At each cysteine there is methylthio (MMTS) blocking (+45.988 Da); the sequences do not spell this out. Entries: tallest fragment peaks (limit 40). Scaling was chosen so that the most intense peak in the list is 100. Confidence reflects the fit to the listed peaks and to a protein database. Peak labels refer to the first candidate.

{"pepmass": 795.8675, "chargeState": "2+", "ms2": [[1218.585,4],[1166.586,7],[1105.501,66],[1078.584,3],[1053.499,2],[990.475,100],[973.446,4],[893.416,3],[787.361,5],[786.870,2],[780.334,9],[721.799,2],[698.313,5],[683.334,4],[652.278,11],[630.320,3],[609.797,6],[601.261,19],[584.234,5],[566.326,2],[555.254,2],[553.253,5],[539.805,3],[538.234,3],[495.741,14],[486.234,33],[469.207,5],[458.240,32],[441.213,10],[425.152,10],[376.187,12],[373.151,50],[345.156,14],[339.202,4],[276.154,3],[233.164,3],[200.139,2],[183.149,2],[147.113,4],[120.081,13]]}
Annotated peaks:
* 147.113 = y1+ +K
* 276.154 = y2+ +E
* 425.152 = y3+ +C
* 538.234 = y4+ +L
* 652.278 = y5+ +N
* 780.334 = y6+ +Q
* 893.416 = y7+ +L
* 990.475 = y8+ +P
* 495.741 = y8++
* 1105.501 = y9+ +D
* 553.253 = y9++
* 1218.585 = y10+ +I
* 609.797 = y10++
* 683.334 = y11++ +F
* 373.151 = b3+ +[Gln->pyro-Glu]-QNF
* 486.234 = b4+ +I
* 601.261 = b5+ +D
* 698.313 = b6+ +P
* 1053.499 = b9+ +LQN
* 1166.586 = b10+ +L
* 973.446 = y8-NH3+
* 469.207 = b4-NH3+
* 584.234 = b5-NH3+
* 345.156 = a3+
* 458.240 = a4+
* 786.870 = precursor-H2O++
* 787.361 = precursor-NH3++
* 339.202 = internal PLQ
* 376.187 = internal FID
* 566.326 = internal PLQNL
* 120.081 = imm F
Suggested sequence: [Gln->pyro-Glu]-QNFIDPLQNLCEK (0.99)
Molecular formula: C69H107N17O22S2; Error: -0.9 ppm; Intensity explained: 94%; Backbone bonds with an ion: 11 of 12; Species: Homo sapiens; Measured neutral mass: 1589.720 Da

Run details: Organism(s): Homo sapiens. The study introduces a peroxisome-targeted 3XHA epitope tag (PEROXO-Tag) and an anti-HA immunoprecipitation workflow for rapid isolation of peroxisomes from HEK293T cells, characterised by proteomics. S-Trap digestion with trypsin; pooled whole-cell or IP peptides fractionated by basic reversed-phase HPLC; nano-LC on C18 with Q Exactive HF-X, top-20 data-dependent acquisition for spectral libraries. Conditions of this sample: strain: HEK293T; material: whole-cell lysate; extract: none (whole-cell digest); pool: Control-PEROXO and HA-PEROXO cells combined, high pH fractionated. The protease here was trypsin. Instrument | Q Exactive HF-X.